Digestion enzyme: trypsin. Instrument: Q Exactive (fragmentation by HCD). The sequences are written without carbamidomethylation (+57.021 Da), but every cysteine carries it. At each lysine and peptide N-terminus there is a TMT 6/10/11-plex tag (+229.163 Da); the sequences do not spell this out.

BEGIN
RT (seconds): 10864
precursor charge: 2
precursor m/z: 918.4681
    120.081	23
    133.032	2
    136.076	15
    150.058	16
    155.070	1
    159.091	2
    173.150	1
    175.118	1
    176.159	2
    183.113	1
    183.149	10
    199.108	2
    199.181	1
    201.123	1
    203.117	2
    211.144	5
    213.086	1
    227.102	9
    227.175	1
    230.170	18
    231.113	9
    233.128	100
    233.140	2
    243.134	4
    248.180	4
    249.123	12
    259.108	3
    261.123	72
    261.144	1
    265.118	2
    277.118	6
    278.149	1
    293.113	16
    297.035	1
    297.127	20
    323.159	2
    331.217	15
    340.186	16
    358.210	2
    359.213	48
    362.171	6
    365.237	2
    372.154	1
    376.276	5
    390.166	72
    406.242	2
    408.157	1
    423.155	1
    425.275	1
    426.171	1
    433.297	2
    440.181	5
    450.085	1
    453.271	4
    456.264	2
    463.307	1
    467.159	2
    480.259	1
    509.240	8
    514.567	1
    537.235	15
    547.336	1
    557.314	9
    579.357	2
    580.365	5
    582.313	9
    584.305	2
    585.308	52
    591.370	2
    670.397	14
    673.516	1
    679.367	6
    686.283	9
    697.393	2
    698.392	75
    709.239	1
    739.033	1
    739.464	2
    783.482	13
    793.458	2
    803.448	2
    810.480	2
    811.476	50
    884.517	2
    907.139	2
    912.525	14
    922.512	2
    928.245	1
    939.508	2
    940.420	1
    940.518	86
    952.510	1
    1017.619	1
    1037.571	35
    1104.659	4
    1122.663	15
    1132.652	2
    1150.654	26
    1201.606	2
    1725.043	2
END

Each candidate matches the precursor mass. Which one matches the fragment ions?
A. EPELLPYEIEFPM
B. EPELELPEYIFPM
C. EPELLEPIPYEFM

(C)
Per candidate, the matched b and y ions number 6 for A, 7 for B and 12 for C.

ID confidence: 99%
Peak annotations:
120.081  Imm-F
136.076  Imm-Y
150.058  y1
183.149  int PI-CO
199.108  int PE-CO
199.181  int LL-CO
211.144  int PI
227.102  int PE
227.175  int LL
230.170  tag ion
233.128  int PY-CO
243.134  int EL
249.123  int EF-CO
259.108  int EF-H2O
261.123  int PY
265.118  int YE-CO
277.118  int EF
293.113  int YE
297.127  y2
331.217  a1
340.186  int PEL
359.213  b1
372.154  int PYE-H2O
390.166  int PYE
408.157  y3-H2O
426.171  y3
440.181  int YEF
453.271  int PELL
456.264  b2
537.235  int PYEF
557.314  a3
582.313  int PELLE
585.308  b3
670.397  a4
679.367  int PELLEP
686.283  y5
698.392  b4
783.482  a5
793.458  b5-H2O
811.476  b5
912.525  a6
922.512  b6-H2O
940.518  b6
1037.571  b7
1122.663  a8
1132.652  b8-H2O
1150.654  b8